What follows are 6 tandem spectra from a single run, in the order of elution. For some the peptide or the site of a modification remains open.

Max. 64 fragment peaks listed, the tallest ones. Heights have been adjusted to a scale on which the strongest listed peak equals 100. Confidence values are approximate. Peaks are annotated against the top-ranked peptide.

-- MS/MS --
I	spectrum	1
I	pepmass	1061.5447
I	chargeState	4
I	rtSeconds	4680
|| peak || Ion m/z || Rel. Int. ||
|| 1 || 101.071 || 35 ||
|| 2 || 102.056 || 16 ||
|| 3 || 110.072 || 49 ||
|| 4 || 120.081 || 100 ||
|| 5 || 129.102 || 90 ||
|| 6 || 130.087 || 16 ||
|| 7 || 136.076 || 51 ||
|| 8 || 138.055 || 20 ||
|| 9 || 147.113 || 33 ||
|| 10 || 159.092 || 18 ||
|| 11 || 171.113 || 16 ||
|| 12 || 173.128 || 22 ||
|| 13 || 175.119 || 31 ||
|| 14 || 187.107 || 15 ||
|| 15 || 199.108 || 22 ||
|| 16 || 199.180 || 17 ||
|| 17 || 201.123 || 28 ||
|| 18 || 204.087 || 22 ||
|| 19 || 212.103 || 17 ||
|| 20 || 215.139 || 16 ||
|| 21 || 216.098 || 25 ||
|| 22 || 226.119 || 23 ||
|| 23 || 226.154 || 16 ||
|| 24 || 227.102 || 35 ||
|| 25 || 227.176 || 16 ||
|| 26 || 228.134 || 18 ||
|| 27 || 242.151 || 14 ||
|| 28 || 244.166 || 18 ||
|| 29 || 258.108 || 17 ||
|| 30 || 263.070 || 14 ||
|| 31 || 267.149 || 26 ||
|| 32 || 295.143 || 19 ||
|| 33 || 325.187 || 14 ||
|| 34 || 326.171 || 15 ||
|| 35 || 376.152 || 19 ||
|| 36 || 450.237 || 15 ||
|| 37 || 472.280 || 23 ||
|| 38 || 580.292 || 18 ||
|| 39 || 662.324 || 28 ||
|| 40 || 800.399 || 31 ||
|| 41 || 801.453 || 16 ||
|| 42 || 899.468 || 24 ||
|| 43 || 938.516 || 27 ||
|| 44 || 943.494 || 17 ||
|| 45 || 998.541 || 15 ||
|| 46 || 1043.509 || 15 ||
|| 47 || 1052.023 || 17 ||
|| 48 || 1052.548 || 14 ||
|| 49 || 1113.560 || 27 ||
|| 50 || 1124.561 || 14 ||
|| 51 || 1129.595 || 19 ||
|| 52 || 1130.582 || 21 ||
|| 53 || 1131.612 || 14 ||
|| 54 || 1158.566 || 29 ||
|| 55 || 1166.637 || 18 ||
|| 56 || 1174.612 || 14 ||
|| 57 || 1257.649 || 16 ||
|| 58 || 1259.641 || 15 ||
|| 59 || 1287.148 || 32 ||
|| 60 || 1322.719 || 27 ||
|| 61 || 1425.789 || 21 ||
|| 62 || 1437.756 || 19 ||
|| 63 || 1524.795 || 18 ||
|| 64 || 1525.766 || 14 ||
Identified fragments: [(147.113, "y1 +K"), (244.166, "y2 +P"), (801.453, "y7"), (938.516, "y8 +H"), (1166.637, "y10 +EV"), (1322.719, "y12 +GV"), (1437.756, "y13 +D"), (1124.561, "y19++"), (199.108, "b2 +TP"), (129.102, "y1-H2O"), (130.087, "y1-NH3"), (226.154, "y2-H2O"), (1052.023, "y18-NH3++"), (171.113, "a2"), (326.171, "internal PEV"), (101.071, "immonium Q"), (102.056, "immonium E"), (110.072, "immonium H"), (120.081, "immonium F"), (136.076, "immonium Y"), (159.092, "immonium W")]
Best candidate: TPEVTC[+71.0371]VVVDVSKEHAEVQFSWYVDGVEVHTAQTRPK with an M+2 precursor
Conf.: 90%
Species: Sus scrofa

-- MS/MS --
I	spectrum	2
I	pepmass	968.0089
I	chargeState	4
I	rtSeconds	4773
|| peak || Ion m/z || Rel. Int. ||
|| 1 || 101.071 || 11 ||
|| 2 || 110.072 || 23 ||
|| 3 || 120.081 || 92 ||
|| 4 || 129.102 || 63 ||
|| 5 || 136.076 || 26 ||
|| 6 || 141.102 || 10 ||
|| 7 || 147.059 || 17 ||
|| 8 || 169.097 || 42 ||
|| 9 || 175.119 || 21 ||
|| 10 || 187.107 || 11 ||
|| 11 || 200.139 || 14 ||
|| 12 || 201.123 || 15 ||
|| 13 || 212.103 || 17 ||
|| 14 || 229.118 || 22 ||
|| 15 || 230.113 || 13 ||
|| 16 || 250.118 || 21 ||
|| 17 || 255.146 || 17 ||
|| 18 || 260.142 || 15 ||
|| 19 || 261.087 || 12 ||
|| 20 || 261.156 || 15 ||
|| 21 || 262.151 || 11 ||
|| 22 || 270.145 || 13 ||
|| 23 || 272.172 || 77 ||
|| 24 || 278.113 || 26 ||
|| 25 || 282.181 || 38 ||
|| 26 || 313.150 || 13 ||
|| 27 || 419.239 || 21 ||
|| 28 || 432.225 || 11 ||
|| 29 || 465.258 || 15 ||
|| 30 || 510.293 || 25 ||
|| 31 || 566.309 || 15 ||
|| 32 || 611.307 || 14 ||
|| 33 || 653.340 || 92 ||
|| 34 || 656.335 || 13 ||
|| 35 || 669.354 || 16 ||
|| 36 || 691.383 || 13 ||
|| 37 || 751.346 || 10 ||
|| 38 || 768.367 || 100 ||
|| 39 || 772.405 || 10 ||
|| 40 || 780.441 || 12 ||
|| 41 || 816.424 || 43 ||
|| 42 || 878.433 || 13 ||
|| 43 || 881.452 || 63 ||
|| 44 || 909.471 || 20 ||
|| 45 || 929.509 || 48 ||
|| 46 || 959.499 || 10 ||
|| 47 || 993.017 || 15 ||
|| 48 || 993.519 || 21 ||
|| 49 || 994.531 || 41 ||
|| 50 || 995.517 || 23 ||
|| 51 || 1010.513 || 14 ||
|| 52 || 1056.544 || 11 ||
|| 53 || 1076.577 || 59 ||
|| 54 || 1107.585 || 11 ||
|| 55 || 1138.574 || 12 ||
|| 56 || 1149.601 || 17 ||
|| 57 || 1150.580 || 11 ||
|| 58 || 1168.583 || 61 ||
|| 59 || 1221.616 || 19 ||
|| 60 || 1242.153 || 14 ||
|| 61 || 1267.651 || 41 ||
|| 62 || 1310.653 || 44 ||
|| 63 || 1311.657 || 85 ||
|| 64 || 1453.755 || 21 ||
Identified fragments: [(175.119, "y1 +R"), (272.172, "y2 +P"), (419.239, "y3 +F"), (566.309, "y4 +F"), (653.340, "y5 +S"), (768.367, "y6 +N[+0.9840]"), (881.452, "y7 +L"), (994.531, "y8 +L"), (1168.583, "y9 +C[+71.0371]"), (1267.651, "y10 +V"), (1453.755, "y12 +SV"), (669.354, "b7"), (816.424, "b8 +F"), (929.509, "b9 +I"), (465.258, "b9++"), (1076.577, "b10 +F"), (993.017, "b18++"), (1107.585, "b20++ +TQ"), (772.405, "b21+++ +T"), (255.146, "y2-NH3"), (751.346, "y6-NH3"), (432.225, "y7-H2O++"), (1150.580, "y9-H2O"), (1242.153, "b23-H2O++"), (230.113, "a3"), (169.097, "internal SV-H2O"), (187.107, "internal SV"), (200.139, "internal AK"), (201.123, "internal TV"), (229.118, "internal LN[+0.9840]"), (691.383, "internal PSVFIF"), (101.071, "immonium Q"), (120.081, "immonium F"), (993.519, "b18++ isotope")]
Best candidate: ADAKPSVFIFPPSKEQLETQTVSVVC[+71.0371]LLN[+0.9840]SFFPR with an M+2 precursor
Conf.: 90%

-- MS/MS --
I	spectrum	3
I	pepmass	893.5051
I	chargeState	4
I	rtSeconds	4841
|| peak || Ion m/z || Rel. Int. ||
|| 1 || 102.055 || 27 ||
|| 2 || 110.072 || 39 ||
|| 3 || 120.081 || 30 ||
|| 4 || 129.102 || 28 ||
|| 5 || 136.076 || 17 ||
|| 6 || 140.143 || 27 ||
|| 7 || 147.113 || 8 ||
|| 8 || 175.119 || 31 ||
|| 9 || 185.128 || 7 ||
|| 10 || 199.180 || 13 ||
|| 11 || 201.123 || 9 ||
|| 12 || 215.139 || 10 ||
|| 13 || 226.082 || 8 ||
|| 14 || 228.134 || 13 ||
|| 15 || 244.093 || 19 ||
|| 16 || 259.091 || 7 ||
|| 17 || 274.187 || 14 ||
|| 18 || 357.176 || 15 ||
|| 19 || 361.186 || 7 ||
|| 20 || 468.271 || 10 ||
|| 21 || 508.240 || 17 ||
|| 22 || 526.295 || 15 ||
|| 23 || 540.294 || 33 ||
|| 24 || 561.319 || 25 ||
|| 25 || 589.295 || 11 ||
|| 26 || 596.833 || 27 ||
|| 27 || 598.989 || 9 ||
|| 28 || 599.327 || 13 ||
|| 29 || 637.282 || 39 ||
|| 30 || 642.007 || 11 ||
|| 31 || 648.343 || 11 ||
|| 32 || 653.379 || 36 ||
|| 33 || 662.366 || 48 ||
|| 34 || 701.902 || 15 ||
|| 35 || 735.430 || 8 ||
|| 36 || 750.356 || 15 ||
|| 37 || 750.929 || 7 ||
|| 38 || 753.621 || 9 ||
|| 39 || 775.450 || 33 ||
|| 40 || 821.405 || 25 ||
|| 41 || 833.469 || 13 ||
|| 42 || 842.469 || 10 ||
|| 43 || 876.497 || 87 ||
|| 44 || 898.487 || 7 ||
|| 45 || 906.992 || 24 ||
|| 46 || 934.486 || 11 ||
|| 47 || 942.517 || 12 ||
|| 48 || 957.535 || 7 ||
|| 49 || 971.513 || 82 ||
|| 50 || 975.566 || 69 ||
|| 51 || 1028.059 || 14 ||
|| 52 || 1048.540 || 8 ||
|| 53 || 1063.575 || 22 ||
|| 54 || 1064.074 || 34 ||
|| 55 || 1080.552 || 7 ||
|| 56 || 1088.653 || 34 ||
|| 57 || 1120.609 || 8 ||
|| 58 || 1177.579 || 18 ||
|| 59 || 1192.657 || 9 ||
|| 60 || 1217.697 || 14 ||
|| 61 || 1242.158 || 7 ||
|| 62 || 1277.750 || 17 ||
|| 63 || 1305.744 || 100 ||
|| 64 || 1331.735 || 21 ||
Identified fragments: [(175.119, "y1 +R"), (274.187, "y2 +V"), (561.319, "y4 +C[+71.0371]L"), (662.366, "y5 +T"), (775.450, "y6 +L"), (876.497, "y7 +T"), (975.566, "y8 +V"), (1088.653, "y9 +L"), (1217.697, "y10 +E"), (1331.735, "y11 +N"), (942.517, "b8"), (540.294, "b9++ +H"), (1192.657, "b10 +L"), (596.833, "b10++"), (1305.744, "b11 +L"), (653.379, "b11++"), (701.902, "b12++ +P"), (468.271, "b12+++"), (842.469, "b15++ +PPS"), (906.992, "b16++ +E"), (971.513, "b17++ +E"), (1028.059, "b18++ +L"), (1063.575, "b19++ +A"), (833.469, "b15-H2O++"), (898.487, "b16-NH3++"), (1277.750, "a11"), (185.128, "internal LA"), (201.123, "internal VT"), (215.139, "internal TL"), (226.082, "internal NE-H2O"), (228.134, "internal QV"), (244.093, "internal NE"), (259.091, "internal EE"), (357.176, "internal LNE"), (508.240, "internal PPPSE"), (637.282, "internal PPPSEE"), (102.055, "immonium E"), (110.072, "immonium H"), (120.081, "immonium F"), (1064.074, "b19++ isotope")]
Best candidate: VNTFRPQVHLLPPPSEELALNELVTLTC[+71.0371]LVR with an M+1 precursor
Conf.: 85%
Lower-ranked matches: another sequence or form 15%

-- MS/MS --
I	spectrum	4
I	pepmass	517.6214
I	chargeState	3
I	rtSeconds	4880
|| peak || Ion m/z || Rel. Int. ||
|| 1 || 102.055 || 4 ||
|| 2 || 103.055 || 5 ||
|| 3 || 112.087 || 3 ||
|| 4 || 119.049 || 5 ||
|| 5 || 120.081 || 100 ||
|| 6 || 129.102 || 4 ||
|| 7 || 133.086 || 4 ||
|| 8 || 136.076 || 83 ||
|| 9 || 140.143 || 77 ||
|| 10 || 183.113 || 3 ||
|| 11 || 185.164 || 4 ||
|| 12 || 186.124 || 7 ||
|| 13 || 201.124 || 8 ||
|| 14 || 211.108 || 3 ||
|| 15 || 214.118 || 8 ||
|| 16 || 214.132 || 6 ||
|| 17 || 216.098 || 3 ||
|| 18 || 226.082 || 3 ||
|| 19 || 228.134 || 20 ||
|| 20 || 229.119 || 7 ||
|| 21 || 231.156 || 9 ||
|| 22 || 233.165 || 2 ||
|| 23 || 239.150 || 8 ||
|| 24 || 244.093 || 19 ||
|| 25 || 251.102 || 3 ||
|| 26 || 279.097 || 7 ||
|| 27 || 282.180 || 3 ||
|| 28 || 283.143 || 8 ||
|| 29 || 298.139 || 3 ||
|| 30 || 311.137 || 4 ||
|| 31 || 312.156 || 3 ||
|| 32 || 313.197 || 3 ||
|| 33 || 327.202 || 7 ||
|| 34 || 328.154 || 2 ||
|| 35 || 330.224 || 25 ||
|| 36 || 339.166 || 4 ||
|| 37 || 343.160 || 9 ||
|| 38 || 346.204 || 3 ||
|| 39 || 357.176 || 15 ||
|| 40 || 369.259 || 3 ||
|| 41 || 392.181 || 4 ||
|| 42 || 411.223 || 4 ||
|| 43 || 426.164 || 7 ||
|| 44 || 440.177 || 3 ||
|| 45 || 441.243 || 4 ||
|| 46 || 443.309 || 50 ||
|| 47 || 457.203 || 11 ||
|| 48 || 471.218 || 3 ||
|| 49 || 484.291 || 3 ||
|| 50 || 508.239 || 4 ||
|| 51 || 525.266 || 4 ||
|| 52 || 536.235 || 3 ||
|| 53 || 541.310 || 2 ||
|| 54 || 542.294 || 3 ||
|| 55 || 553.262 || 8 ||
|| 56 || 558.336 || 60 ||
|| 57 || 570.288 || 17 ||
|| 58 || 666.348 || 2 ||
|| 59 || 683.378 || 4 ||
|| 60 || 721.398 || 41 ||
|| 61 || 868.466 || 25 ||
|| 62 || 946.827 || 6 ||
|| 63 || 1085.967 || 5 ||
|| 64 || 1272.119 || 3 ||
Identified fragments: [(129.102, "y1-H2O"), (102.055, "immonium E")]
Best candidate: AAPAPAPAPAPAPEPPK with an M+1 precursor
Conf.: 60%
Lower-ranked matches: another sequence or form 40%

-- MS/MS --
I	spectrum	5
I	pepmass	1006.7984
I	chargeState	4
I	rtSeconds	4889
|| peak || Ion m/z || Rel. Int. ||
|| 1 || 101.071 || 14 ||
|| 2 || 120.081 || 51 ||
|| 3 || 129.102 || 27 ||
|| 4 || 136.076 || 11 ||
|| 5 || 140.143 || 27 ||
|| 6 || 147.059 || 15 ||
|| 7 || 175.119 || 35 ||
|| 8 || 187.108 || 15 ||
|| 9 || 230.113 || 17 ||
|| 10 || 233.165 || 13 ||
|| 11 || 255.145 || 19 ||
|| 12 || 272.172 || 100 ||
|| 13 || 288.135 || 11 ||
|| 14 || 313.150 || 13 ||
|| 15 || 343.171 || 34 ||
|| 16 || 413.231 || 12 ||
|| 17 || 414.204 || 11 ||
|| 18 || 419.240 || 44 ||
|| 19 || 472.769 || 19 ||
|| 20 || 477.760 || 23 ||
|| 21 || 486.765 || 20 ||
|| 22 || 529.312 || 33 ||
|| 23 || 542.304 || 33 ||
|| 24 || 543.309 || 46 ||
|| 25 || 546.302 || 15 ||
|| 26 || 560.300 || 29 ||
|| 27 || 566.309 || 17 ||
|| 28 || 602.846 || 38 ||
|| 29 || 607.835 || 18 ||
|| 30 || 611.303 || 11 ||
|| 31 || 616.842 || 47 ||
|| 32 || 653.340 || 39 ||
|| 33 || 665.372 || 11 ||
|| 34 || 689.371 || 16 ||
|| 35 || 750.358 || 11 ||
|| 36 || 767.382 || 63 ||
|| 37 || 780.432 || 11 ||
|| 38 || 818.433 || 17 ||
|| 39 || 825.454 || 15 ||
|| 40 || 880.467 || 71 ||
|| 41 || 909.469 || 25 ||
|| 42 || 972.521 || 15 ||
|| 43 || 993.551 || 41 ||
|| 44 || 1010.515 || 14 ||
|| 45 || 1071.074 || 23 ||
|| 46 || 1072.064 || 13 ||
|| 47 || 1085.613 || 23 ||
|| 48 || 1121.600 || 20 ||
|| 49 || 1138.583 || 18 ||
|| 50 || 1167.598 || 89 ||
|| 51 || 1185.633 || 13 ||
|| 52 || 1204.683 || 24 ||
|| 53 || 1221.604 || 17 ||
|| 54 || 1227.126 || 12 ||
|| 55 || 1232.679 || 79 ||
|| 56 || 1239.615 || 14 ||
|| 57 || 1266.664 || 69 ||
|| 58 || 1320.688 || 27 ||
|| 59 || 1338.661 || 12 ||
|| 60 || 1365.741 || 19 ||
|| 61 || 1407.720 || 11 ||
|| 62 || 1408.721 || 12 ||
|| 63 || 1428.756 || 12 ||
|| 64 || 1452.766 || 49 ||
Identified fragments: [(175.119, "y1 +R"), (272.172, "y2 +P"), (419.240, "y3 +F"), (566.309, "y4 +F"), (653.340, "y5 +S"), (767.382, "y6 +N"), (880.467, "y7 +L"), (993.551, "y8 +L"), (1167.598, "y9 +C[+71.0371]"), (1266.664, "y10 +V"), (1365.741, "y11 +V"), (1452.766, "y12 +S"), (343.171, "b3 +RAD"), (542.304, "b5 +AK"), (825.454, "b8 +PSV"), (413.231, "b8++"), (972.521, "b9 +F"), (486.765, "b9++"), (1085.613, "b10 +I"), (543.309, "b10++"), (1232.679, "b11 +F"), (616.842, "b11++"), (665.372, "b12++ +P"), (1071.074, "b19++"), (1121.600, "b20++ +T"), (1185.633, "b21++ +Q"), (255.145, "y2-NH3"), (750.358, "y6-NH3"), (818.433, "y14-NH3++"), (477.760, "b9-H2O++"), (607.835, "b11-H2O++"), (1320.688, "b24-NH3++"), (1204.683, "a11"), (187.108, "internal SV"), (230.113, "internal TQ"), (288.135, "internal C[+71.0371]L"), (101.071, "immonium Q"), (120.081, "immonium F")]
Best candidate: RADAKPSVFIFPPSKEQLETQTVSVVC[+71.0371]LLNSFFPR with an M+2 precursor
Conf.: 85%
Lower-ranked matches: another sequence or form 15%

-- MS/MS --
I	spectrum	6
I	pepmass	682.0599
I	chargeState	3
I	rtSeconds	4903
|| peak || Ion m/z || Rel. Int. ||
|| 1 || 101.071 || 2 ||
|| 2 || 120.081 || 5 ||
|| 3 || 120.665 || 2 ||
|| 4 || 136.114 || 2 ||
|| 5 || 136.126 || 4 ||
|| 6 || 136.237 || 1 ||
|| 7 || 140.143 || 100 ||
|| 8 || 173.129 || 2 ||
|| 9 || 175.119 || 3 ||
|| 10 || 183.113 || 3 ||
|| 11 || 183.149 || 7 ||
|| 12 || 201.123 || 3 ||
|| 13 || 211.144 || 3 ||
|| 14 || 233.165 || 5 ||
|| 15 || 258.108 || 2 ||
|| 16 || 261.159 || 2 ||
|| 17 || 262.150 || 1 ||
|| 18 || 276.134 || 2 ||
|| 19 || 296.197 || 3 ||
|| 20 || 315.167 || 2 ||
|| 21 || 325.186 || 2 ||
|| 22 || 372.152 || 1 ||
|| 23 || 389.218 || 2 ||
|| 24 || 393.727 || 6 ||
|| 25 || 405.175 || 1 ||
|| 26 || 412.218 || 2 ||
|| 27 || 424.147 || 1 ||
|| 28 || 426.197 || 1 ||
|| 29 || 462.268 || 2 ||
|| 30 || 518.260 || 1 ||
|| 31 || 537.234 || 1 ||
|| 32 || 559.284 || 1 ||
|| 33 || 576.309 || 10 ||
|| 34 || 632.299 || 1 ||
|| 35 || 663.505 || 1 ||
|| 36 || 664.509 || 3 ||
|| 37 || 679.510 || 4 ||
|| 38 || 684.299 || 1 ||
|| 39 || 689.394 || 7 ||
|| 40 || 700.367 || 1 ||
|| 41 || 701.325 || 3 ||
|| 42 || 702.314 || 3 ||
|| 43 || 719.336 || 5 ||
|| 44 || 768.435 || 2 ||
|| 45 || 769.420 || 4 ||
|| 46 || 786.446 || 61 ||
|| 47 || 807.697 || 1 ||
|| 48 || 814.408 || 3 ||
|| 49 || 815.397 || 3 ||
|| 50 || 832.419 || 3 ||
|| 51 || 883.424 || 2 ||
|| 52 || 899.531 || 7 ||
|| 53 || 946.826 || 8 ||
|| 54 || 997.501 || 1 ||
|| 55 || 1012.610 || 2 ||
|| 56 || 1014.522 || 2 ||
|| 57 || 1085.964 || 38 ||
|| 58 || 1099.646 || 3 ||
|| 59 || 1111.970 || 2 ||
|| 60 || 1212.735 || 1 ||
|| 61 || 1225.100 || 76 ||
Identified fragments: [(175.119, "y1 +R"), (262.150, "y2 +S"), (462.268, "y4 +SL"), (576.309, "y5 +N"), (689.394, "y6 +L"), (786.446, "y7 +P"), (393.727, "y7++"), (899.531, "y8 +L"), (1012.610, "y9 +L"), (1099.646, "y10 +S"), (1212.735, "y11 +L"), (261.159, "b2 +LF"), (389.218, "b3 +Q"), (518.260, "b4 +E"), (632.299, "b5 +N"), (719.336, "b6 +S"), (832.419, "b7 +I"), (559.284, "y5-NH3"), (768.435, "y7-H2O"), (769.420, "y7-NH3"), (701.325, "b6-H2O"), (702.314, "b6-NH3"), (814.408, "b7-H2O"), (815.397, "b7-NH3"), (1014.522, "b9-H2O"), (233.165, "a2"), (315.167, "internal NSI"), (325.186, "internal PLN"), (372.152, "internal QEN"), (405.175, "internal FQE"), (412.218, "internal PLNS"), (101.071, "immonium Q"), (120.081, "immonium F")]
Best candidate: LFQENSILSLLPLNSLSR
Conf.: 90%
Modified residues: none
Error: +10.5 ppm
Share of listed intensity explained: 37%
Bonds covered: 15 of 17
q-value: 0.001

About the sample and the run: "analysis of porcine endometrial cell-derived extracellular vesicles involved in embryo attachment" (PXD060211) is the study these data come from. This sample is of Sus scrofa domesticus origin. The protease used was trypsin. The spectra were recorded on Q Exactive.